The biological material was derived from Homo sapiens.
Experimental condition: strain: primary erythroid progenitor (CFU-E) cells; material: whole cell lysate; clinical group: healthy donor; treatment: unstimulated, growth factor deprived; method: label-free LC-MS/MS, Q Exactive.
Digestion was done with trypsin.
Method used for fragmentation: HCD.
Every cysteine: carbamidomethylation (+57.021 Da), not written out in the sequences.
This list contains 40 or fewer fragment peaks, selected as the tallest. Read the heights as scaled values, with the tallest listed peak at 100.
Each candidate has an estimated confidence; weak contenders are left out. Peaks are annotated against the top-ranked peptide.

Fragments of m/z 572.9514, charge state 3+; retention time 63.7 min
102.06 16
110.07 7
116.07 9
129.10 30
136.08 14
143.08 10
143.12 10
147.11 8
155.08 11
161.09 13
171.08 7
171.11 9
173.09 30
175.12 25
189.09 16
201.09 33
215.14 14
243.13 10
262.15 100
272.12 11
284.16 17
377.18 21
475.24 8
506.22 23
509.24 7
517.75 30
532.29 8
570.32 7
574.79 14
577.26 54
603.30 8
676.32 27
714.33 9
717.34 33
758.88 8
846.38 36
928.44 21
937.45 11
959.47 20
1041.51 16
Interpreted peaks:
imm. E 102.06
AA internal 143.08
GL-CO internal 143.12
GL internal 171.11
a2 173.09
y1 175.12
b2 201.09
y2 262.15
b3 272.12
y3 377.18
y4 506.22
y5 577.26
y6 676.32
y15²⁺ 758.88
b10 928.44
b11 1041.51
Possible sequences: {"AEAAEKGDVGLVAEN(deam)SR": "confident, 99%"}
Mods: deamidation on N15
Chemical formula: C70H117N21O29
Residues whose order the peaks leave open: A1-E2, A4-G10